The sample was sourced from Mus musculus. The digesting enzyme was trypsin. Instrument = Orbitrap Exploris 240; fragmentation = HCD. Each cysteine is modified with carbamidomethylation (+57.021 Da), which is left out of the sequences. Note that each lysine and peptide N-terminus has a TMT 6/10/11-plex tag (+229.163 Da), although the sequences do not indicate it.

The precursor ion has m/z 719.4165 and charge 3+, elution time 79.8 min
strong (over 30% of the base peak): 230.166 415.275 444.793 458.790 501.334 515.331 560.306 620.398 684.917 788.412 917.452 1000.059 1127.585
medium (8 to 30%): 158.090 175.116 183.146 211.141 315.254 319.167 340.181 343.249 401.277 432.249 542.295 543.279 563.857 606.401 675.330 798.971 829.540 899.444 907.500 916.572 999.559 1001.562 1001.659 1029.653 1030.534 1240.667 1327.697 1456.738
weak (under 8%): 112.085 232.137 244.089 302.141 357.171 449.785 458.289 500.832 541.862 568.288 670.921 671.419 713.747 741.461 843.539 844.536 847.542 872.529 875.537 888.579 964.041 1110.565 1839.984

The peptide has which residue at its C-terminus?
Arginine (R)

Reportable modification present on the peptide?
No, none to report.

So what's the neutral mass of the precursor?
From (m/z − 1.00728) × 3 we get 2155.228 Da.

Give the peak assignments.
1127.59 (y10), 458.79 (b4^2), 560.31 (y5), 515.33 (b5^2), 917.45 (y8), 230.17 (whole tag), 415.28 (b3^2), 788.41 (y7), 684.92 (b8^2), 620.40 (b7^2), 798.97 (b10^2), 183.15 (int(LP-CO)), 675.33 (y6), 1029.65 (b5), 1030.53 (y9), 916.57 (b4), 1001.66 (a5), 563.86 (b6^2), 175.12 (y1), 340.18 (int(PIE)), 543.28 (y5-NH3), 1327.70 (y12), 907.50 (y14^2), 829.54 (b3), 211.14 (int(LP)), 319.17 (y3), 343.25 (b1), 158.09 (y1-NH3), 899.44 (y8-H2O), 1456.74 (y13), 542.30 (y5-H2O), 432.25 (y4), 1240.67 (y11), 315.25 (a1), 302.14 (y3-NH3), 888.58 (a4), 568.29 (int(PIELD)), 741.46 (b9^2), 112.09 (Imm-R-NH3), 357.17 (int(LDQ)), 449.79 (b4-H2O^2), 244.09 (int(DQ)), 1110.57 (y10-NH3), 232.14 (y2), 713.75 (prec-NH3^3)

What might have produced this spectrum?
IKESLPIELDQLSGR (confident, 99%)

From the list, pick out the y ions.
y1, y2, y3, y4, y5, y6, y7, y8, y9, y10, y11, y12, y13 and y14.

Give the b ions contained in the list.
b1, b3, b4, b5, b6, b7, b8, b9 and b10.

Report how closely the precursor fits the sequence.
Error -15.8 ppm vs. calculated m/z 719.4279.